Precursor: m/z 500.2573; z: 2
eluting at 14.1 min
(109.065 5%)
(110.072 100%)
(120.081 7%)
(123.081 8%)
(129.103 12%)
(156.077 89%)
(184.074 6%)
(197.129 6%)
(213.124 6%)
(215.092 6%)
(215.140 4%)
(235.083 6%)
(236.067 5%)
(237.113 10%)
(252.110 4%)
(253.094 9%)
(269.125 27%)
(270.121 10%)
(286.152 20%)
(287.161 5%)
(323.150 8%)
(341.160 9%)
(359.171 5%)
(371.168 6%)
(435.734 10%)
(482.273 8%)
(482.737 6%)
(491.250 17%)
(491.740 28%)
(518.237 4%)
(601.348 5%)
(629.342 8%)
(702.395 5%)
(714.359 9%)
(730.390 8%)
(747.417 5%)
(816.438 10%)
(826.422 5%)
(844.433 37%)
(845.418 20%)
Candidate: ERPVFTNH
Estimated confidence: 0.99
Mods: none; Calculated monoisotopic mass: 998.4934 Da; Mass error: +6.7 ppm; Cleavages seen: 6 of 7; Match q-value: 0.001; Protein: Neuroendocrine convertase 2 (Pcsk2, P21661); Organism: Mus musculus; Observed mass: 998.500 Da
Matched peaks: immonium H 110.072; immonium F 120.081; y1 156.077; PV internal 197.129; y2-H2O 252.110; y2-NH3 253.094; b2-NH3 269.125; y2 270.121; b2 286.152; y3 371.168; y7²⁺ 435.734; b4 482.273; prec-H2O²⁺ 491.250; prec-NH3²⁺ 491.740; y4 518.237; a5 601.348; b5 629.342; a6 702.395; y6 714.359; b6 730.390; a7 816.438; b7-H2O 826.422; b7 844.433

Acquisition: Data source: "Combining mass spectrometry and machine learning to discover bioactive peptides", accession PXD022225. The biological source of the sample is Mus musculus. Experimental condition: material: brain; strain: C57BL/KS; genotype: Lepr db/+; health: lean control; time: age 15 weeks. Protease: none. The spectra were recorded with HCD fragmentation.